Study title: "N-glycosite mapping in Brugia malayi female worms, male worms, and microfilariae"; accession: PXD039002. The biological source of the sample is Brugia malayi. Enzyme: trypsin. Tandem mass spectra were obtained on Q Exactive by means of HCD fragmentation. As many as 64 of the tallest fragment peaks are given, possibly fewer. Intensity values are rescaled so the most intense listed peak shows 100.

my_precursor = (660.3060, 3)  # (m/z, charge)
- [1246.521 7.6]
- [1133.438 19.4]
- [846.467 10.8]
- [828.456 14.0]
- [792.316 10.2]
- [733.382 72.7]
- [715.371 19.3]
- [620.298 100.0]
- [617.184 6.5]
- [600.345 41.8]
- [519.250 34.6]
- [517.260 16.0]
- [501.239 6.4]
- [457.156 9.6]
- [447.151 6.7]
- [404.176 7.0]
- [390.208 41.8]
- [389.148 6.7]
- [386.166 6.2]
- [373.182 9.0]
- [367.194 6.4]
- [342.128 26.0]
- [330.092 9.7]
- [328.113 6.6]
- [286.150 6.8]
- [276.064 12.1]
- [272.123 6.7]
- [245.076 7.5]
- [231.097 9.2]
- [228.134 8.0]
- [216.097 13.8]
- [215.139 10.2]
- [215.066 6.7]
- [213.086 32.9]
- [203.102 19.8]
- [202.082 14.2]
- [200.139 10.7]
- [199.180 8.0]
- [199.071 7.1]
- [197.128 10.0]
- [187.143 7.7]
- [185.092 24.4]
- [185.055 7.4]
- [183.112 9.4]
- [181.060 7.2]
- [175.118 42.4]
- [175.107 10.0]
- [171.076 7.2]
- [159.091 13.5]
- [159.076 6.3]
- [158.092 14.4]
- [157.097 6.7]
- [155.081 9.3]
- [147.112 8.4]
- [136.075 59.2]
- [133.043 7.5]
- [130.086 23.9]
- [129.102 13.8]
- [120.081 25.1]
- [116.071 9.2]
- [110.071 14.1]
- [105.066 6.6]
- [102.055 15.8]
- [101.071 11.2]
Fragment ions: y(1) +R (175.118), y(3) +SQ (390.208), y(4) +E (519.250), y(5) +T (620.298), y(6) +L (733.382), y(6)²⁺ (367.194), y(7) +I (846.467), b(2) +TT (203.102), b(4) +SN (404.176), b(5) +I (517.260), b(7) +C(+57.02)D (792.316), b(10) +PDE (1133.438), b(11) +I (1246.521), y(1)-NH3 (158.092), y(2)-NH3 (286.150), y(3)-NH3 (373.182), y(4)-H2O (501.239), y(6)-H2O (715.371), y(7)-H2O (828.456), b(2)-H2O (185.092), b(3)-H2O (272.123), b(4)-H2O (386.166), a(2) (175.107), internal LT-CO (187.143), internal LT-H2O (197.128), internal NI-CO (200.139), internal SN (202.082), internal DP (213.086), internal LT (215.139), internal SQ (216.097), internal NI (228.134), internal TE (231.097), internal DE (245.076), internal C(+57.02)D (276.064), internal DPD (328.113), internal PDE (342.128), internal IC(+57.02)D (389.148), internal DPDE (457.156), Imm-Q (101.071), Imm-E (102.055), Imm-C(cam) (133.043)
Leading candidate: TTSNIC(+57.02)DPDEILTESQR 99%
Modifications: carbamidomethylation on C6; Share of listed intensity explained: 70%; Stretches of unproven order: S3-N4, C6-D7, P8-E10, S15-Q16